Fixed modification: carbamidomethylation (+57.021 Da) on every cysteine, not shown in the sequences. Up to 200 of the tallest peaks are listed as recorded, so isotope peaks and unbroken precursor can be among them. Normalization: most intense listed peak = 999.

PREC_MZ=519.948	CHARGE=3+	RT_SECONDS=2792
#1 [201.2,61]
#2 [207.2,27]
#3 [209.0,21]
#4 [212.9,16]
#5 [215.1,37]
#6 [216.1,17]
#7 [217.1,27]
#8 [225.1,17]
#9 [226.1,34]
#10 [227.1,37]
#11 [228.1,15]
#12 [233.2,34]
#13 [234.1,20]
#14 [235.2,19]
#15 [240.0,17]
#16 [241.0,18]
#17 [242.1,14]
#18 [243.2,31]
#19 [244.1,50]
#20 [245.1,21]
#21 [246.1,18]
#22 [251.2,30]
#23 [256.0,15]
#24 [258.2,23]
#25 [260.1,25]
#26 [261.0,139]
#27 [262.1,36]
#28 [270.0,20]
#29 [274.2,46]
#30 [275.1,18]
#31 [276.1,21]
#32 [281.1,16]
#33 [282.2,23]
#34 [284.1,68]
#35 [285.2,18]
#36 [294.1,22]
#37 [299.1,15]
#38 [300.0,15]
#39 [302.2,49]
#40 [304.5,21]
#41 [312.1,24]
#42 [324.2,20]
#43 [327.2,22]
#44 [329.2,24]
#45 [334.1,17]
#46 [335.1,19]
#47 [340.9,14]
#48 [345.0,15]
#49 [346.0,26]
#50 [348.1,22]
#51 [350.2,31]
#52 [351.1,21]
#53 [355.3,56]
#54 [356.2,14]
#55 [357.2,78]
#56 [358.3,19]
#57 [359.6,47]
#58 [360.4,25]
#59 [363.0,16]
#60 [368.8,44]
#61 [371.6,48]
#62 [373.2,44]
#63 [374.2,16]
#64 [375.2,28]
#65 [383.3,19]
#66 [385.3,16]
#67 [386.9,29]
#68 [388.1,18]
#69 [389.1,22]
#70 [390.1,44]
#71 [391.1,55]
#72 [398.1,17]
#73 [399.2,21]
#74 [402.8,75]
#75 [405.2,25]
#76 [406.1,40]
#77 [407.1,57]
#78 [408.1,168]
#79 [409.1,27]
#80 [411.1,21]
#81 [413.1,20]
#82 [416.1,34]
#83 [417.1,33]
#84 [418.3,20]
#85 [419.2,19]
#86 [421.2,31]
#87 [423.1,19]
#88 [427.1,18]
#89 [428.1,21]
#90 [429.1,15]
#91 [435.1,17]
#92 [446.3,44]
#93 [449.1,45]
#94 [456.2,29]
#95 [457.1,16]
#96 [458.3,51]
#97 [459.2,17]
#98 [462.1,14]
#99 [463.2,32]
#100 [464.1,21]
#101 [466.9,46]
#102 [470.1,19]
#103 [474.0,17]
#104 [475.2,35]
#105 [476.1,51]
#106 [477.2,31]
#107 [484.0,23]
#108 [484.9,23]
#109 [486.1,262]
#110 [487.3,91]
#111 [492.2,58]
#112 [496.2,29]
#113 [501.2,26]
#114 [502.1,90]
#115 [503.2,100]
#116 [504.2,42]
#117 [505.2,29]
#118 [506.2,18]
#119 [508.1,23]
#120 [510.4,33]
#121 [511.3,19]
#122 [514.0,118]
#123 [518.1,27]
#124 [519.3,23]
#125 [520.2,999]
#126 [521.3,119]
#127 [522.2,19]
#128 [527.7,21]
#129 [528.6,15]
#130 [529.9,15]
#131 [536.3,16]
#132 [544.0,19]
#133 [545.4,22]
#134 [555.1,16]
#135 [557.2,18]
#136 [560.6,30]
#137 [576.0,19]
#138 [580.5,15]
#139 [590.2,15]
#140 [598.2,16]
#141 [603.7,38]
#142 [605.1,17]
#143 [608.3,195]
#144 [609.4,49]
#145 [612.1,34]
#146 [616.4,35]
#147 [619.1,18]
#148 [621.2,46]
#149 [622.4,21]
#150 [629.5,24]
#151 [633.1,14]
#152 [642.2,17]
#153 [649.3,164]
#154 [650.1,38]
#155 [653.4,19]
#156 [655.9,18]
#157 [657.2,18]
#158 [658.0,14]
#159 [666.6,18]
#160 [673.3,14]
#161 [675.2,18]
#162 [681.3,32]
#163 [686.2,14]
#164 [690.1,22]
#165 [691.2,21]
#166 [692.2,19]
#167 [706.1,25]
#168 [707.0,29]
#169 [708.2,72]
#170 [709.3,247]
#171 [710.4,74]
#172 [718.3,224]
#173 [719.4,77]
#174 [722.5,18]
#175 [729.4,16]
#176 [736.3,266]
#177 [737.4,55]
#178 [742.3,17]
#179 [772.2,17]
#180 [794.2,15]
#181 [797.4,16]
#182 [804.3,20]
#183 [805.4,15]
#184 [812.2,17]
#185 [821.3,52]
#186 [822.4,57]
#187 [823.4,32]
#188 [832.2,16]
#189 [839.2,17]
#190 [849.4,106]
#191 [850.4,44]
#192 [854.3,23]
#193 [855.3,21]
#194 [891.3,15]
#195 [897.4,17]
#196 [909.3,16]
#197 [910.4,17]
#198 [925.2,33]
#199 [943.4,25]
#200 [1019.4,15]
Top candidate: RSIEYSLTSIFNK (99%)
Mods: none; Formula: C70H112N18O22; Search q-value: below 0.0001; Source protein: Transcriptional regulatory protein ComA (comA, P14204); Residues: 183-195; Measured neutral mass: 1556.822 Da
Fragment matches:
mz,ion
261.0,y(2)
329.2,a(3)
355.3,y(6)++
357.2,b(3)
358.3,b(3) isotope
368.8,b(6)++
390.1,y(3)-H2O
391.1,y(3)-NH3
408.1,y(3)
409.1,y(3) isotope
486.1,b(4)
503.2,y(4)-H2O
514.0,prec-H2O+++
608.3,y(5)
609.4,y(5) isotope
649.3,b(5) or b(11)++
709.3,y(6)
710.4,y(6) isotope
718.3,b(6)-H2O
719.4,b(6)-H2O isotope
736.3,b(6)
737.4,b(6) isotope
822.4,y(7)
823.4,y(7) isotope
849.4,b(7)
850.4,b(7) isotope

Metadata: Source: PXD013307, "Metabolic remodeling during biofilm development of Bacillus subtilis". Sample origin: Bacillus subtilis subsp. subtilis NCIB 3610 = ATCC 6051 = DSM 10. The sample: strain: NCIB 3610; material: pellicle biofilm cells; time: 28 h. The enzyme used for digestion was trypsin. Fragmentation type: HCD. The fragment scans are low resolution (about ±0.5 m/z).